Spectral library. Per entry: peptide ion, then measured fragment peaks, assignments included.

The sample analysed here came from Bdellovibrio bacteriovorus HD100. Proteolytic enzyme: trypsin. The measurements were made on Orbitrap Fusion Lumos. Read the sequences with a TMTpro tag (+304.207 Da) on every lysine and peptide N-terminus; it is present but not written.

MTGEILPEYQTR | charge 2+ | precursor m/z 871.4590
- 226.824 <156>
- 227.102 <60> <int. PE>
- 230.169 <43>
- 233.179 <54>
- 259.140 <40> <y2-NH3>
- 276.166 <39> <y2>
- 305.214 <81> <intact tag>
- 387.196 <35> <y3-NH3>
- 390.166 <48> <int. PEY>
- 404.223 <32> <y3>
- 408.260 <108> <a1>
- 436.254 <274> <b1>
- 518.223 <59> <int. PEYQ>
- 537.301 <100> <b2>
- 567.287 <320> <y4>
- 594.320 <40> <b3>
- 633.858 <42>
- 695.369 <57> <a4>
- 723.366 <335> <b4>
- 776.356 <123> <y6-NH3>
- 793.382 <312> <y6>
- 808.457 <45> <a5>
- 836.449 <327> <b5>
- 849.448 <58>
- 862.452 <81> <p-H2O^2>
- 906.466 <144> <y7>
- 949.533 <413> <b6>
- 1019.549 <188> <y8>
- 1148.595 <43> <y9>
- 1175.630 <73> <b8>
- 1205.612 <163> <y10>
- 1306.660 <331> <y11>
- 1437.701 <95>
- 1509.733 <83>
- 1563.745 <142>
- 1580.771 <999>
- 1585.788 <420>
- 1608.767 <39>
- 1609.771 <46>
- 1615.785 <37>
P(correct): 99%

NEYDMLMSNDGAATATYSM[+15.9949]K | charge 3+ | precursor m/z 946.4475
- 226.822 <800>
- 317.108 <97> <int. SND>
- 357.101 <93>
- 419.258 <86> <b1>
- 424.730 <91> <y4^2>
- 448.149 <88> <int. MSND>
- 451.319 <459> <y1>
- 479.219 <174>
- 487.216 <88>
- 534.358 <117> <y2-CH4SO>
- 535.759 <133>
- 536.264 <149>
- 548.299 <245> <b2>
- 598.357 <130> <y2>
- 621.389 <317> <y3-CH4SO>
- 669.390 <194>
- 685.386 <540> <y3>
- 711.363 <223> <b3>
- 759.331 <97>
- 779.333 <133>
- 784.451 <240> <y4-CH4SO>
- 826.390 <999> <b4>
- 848.450 <278> <y4>
- 885.498 <227> <y5-CH4SO>
- 914.492 <85>
- 933.502 <140>
- 949.500 <295> <y5>
- 956.537 <193> <y6-CH4SO>
- 957.430 <821> <b5>
- 973.427 <110>
- 1020.536 <90> <y6>
- 1042.521 <89> <a6>
- 1057.585 <102> <y7-CH4SO>
- 1070.511 <820> <b6>
- 1086.514 <89>
- 1121.579 <133> <y7>
- 1192.621 <89> <y8>
- 1201.556 <471> <b7>
- 1288.586 <137> <b8>
- 2665.099 <86>
P(correct): 99%

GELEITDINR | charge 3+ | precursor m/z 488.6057
- 110.071 <52>
- 175.119 <114> <y1>
- 201.123 <69>
- 215.139 <47> <int. IT>
- 217.082 <39> <int. TD>
- 226.814 <384>
- 226.830 <261>
- 272.135 <92> <y2-NH3>
- 289.161 <99> <y2>
- 305.214 <91> <intact tag>
- 330.166 <43> <int. ITD>
- 362.235 <169> <b1>
- 375.249 <44>
- 376.252 <85>
- 385.219 <65> <y3-NH3>
- 400.984 <122>
- 402.245 <516> <y3>
- 418.299 <49>
- 418.995 <257>
- 463.283 <145> <a2>
- 490.276 <57>
- 491.277 <999> <b2>
- 500.250 <40> <y4-NH3>
- 517.272 <438> <y4>
- 539.858 <54>
- 574.293 <70>
- 576.367 <171> <a3>
- 586.360 <36>
- 601.293 <48> <y5-NH3>
- 603.365 <41>
- 604.361 <648> <b3>
- 618.319 <919> <y5>
- 705.411 <145> <a4>
- 725.293 <33>
- 731.403 <314> <y6>
- 733.403 <929> <b4>
- 745.398 <39>
- 842.431 <51> <y7-H2O>
- 860.444 <67> <y7>
- 1483.364 <47>
P(correct): 95%

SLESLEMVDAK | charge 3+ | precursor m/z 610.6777
- 201.123 <50> <int. SL>
- 203.121 <101>
- 226.816 <202>
- 226.832 <76>
- 230.170 <53>
- 233.095 <37>
- 239.094 <48>
- 243.133 <77> <int. LE>
- 285.010 <70>
- 299.061 <65>
- 305.213 <76> <intact tag>
- 317.691 <49>
- 352.200 <125>
- 355.069 <253>
- 361.207 <60>
- 392.248 <69> <b1>
- 408.743 <151>
- 417.749 <57>
- 451.320 <537> <y1>
- 482.270 <61>
- 505.331 <154> <b2>
- 521.354 <48>
- 522.356 <638> <y2>
- 547.341 <61>
- 618.377 <48>
- 619.374 <74> <y3-H2O>
- 634.373 <436> <b3>
- 637.383 <999> <y3>
- 703.394 <594> <b4-H2O>
- 720.402 <40>
- 721.404 <877> <b4>
- 736.452 <267> <y4>
- 806.494 <67> <a5>
- 816.479 <120> <b5-H2O>
- 834.489 <417> <b5>
- 867.491 <78> <y5>
- 935.535 <92> <a6>
- 962.528 <37>
- 963.530 <926> <b6>
- 1094.570 <174> <b7>
P(correct): 99%